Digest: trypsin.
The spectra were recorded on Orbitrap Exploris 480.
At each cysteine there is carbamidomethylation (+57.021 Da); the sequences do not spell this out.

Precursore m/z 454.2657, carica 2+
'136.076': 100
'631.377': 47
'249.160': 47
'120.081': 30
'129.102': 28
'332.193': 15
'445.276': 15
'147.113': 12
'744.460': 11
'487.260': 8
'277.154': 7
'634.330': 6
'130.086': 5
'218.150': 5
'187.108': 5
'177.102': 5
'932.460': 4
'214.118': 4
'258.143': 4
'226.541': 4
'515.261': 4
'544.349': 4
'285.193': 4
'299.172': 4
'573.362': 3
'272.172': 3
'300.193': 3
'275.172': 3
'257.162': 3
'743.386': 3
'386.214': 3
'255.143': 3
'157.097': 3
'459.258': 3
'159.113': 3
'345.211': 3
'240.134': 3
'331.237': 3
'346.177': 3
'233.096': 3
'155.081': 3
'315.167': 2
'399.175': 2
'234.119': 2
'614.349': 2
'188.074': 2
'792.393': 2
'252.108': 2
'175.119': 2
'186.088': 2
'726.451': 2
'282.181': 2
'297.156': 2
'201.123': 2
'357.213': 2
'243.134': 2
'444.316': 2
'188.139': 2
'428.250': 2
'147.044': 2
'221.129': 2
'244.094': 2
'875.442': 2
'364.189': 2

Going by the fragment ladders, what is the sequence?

The precursor appears at m/z 454.2657 with charge 2+; its neutral mass is 906.517 Da.

y series, C-terminal residue first, counted from water plus a proton (19.018):
y1 147.113: +128.095 = K
y2 275.172: +128.059 = Q
y3 332.193: +57.021 = G
y4 445.276: +113.083 = L/I
y5 544.349: +99.073 = V
y6 631.377: +87.028 = S
y7 744.460: +113.083 = L/I
Step from the last y ion to MH+: 163.06 = Y

The b-ion series, read from the N-terminus, with a start of 1.007 (one proton):
b2 277.154: +276.147 = a gap that could be L/I + Y
b3 364.189: +87.035 = S

Peptide matched to the spectrum: YLSVLGQK, computed mass 906.517 Da. The mass differences alone cannot distinguish L from I.

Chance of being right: 99%
Ion assignments: Y immonium = 136.076 | y6 = 631.377 | a2 = 249.160 | y1-H2O = 129.102 | y3 = 332.193 | y4 = 445.276 | y1 = 147.113 | y7 = 744.460 | b2 = 277.154 | y1-NH3 = 130.086 | internal SV = 187.108 | y2-NH3 = 258.143 | y5 = 544.349 | internal LGQ = 299.172 | internal LSV = 300.193 | y2 = 275.172 | y2-H2O = 257.162 | internal SV-CO = 159.113 | b3-H2O = 346.177 | y3-NH3 = 315.167 | y6-NH3 = 614.349 | internal GQ = 186.088 | y7-H2O = 726.451 | internal LSV-H2O = 282.181 | internal LS = 201.123 | internal SVLG = 357.213 | y4-NH3 = 428.250 | b3 = 364.189